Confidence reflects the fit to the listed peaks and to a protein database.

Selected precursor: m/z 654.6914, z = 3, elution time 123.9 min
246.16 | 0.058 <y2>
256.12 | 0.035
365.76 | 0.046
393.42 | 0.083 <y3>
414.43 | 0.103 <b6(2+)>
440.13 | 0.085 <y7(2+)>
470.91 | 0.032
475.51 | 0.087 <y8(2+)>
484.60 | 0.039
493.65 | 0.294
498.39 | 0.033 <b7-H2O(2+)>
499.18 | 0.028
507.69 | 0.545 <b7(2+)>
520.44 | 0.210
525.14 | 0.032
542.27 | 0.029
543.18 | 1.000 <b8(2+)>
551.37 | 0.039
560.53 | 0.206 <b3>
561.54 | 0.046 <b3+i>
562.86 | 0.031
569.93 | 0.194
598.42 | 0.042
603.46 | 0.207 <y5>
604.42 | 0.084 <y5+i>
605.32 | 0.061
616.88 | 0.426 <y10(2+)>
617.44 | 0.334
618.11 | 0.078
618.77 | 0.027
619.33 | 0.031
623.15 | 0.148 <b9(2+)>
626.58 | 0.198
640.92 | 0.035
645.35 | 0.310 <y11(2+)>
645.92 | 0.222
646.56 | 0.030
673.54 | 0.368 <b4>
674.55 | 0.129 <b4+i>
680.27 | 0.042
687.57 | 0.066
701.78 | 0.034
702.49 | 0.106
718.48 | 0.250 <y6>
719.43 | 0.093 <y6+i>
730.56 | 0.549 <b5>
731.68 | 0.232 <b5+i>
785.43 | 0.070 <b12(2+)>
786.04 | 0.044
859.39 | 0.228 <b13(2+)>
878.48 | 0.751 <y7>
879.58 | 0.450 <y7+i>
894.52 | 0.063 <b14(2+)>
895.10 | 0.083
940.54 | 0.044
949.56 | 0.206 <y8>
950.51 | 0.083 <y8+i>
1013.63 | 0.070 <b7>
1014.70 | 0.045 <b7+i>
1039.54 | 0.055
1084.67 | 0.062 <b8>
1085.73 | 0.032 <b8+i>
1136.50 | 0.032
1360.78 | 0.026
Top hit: [+304.2071]-VGVLGPWAC[+57.0215]DPIFAR
ID confidence: almost certain
Other contenders: n/a
Mods: a TMTpro tag on the N-terminus and carbamidomethylation on C9
Theoretical neutral mass: 1961.0518 Da
Precursor mass error: +0.3 ppm
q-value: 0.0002
Source protein: Retinal guanylyl cyclase 1 (Gucy2e, P52785)
Position in protein: 59-73
Taxon: Mus musculus
Precursor neutral mass: 1961.052 Da
Stretches of unproven order: V1-V3, P11-I12

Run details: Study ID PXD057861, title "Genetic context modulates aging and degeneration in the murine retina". The biological source of the sample is Mus musculus. The digestion used trypsin. The fragmentation method was CID, and the measurements were made on Orbitrap Eclipse. Fragment masses are of low resolution, good to about 0.5 m/z.